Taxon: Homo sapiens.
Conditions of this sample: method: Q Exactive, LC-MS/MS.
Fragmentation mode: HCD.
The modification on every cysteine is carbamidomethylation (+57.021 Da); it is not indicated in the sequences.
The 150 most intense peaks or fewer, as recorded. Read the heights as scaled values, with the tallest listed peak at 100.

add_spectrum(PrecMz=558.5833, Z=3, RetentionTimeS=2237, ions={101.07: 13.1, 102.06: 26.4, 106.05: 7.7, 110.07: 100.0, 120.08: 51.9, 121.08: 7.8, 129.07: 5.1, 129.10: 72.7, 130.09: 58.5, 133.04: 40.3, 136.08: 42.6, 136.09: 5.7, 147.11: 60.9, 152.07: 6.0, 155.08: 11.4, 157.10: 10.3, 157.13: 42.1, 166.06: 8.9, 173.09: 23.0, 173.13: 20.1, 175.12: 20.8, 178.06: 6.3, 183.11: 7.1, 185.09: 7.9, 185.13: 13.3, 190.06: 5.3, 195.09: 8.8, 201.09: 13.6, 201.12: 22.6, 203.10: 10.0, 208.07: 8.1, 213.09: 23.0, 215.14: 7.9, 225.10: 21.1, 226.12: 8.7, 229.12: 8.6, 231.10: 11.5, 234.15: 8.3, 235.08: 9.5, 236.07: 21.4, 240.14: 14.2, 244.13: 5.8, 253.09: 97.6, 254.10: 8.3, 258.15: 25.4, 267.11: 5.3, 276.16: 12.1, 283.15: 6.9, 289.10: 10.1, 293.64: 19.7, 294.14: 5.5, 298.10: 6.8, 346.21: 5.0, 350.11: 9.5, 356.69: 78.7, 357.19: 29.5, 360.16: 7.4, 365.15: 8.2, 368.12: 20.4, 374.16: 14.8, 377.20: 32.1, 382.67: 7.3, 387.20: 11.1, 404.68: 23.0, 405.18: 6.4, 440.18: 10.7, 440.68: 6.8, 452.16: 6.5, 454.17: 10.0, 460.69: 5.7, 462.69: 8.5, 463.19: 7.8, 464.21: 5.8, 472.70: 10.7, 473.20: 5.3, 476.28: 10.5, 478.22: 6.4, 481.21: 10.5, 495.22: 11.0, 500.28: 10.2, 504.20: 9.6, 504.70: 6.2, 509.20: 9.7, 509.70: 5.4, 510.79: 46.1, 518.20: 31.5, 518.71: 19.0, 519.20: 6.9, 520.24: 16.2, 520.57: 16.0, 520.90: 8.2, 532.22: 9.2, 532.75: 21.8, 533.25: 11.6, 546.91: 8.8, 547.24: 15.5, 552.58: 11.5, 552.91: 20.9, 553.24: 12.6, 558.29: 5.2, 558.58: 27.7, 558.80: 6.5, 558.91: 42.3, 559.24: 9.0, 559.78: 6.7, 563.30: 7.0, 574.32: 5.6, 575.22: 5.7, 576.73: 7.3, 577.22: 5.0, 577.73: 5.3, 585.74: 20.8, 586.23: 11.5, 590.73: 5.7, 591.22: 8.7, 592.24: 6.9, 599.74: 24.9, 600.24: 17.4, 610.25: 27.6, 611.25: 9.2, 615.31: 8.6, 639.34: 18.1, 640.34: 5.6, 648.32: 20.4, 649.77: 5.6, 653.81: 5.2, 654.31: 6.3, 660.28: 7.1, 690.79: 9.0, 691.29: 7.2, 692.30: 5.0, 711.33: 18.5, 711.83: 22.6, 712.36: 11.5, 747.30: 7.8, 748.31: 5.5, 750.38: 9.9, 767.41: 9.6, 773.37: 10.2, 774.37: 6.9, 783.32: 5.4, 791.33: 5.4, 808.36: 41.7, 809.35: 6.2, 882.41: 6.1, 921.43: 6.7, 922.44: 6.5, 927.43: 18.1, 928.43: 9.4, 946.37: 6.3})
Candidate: DHDLEHCQYVTEK
Match confidence: very strong
Alternative assignments: -
Modifications: only the fixed ones
Chemical formula: C70H104N20O26S
Calculated mass: 1672.7151 Da
Mass error: +7.7 ppm
Intensity explained: 58%
Source protein: Fructose-bisphosphate aldolase B (ALDOB, P05062)
Neutral mass: 1672.728 Da
Annotated peaks:
110.07	immonium H
253.09	b2
129.10	y1-18
147.11	y1
130.09	y1-17
136.08	immonium Y
558.91	p^3 isotope
133.04	immonium C(cam)
377.20	y3
518.20	b8^2
558.58	p^3
610.25	b5
102.06	immonium E
258.15	y2-18
599.74	b9^2
213.09	internal TE-18
201.12	internal VT
711.83	y11^2 isotope
532.75	y8^2
225.10	a2
552.91	p-18^3 isotope
368.12	b3
173.13	internal VT-28
518.71	b8^2 isotope
711.33	y11^2
927.43	y7
639.34	y5
600.24	b9^2 isotope
520.24	y12^3
520.57	y12^3 isotope
374.16	b6^2
101.07	immonium Q
553.24	p-18^3 2nd isotope
276.16	y2
533.25	y8^2 isotope
552.58	p-18^3
231.10	internal TE
495.22	internal HDLE
476.28	y4
481.21	b4
289.10	internal CQ
454.17	b7^2
203.10	internal TE-28
509.20	b8-18^2
235.08	b2-18
350.11	b3-18
928.43	y7 isotope
611.25	b5 isotope
690.79	b11-18^2
591.22	b9-17^2
229.12	internal DL
254.10	b2 isotope
365.15	b6-18^2
520.90	y12^3 2nd isotope
747.30	b6
691.29	b11-18^2 isotope
183.11	internal VT-18
519.20	b8^2 2nd isotope
592.24	b5-18
298.10	internal HC
452.16	internal CQY
654.31	y10^2 isotope
464.21	y7^2
590.73	b9-18^2
640.34	y5 isotope
748.31	b6 isotope
509.70	b8-18^2 isotope
267.11	internal EH
653.81	y10^2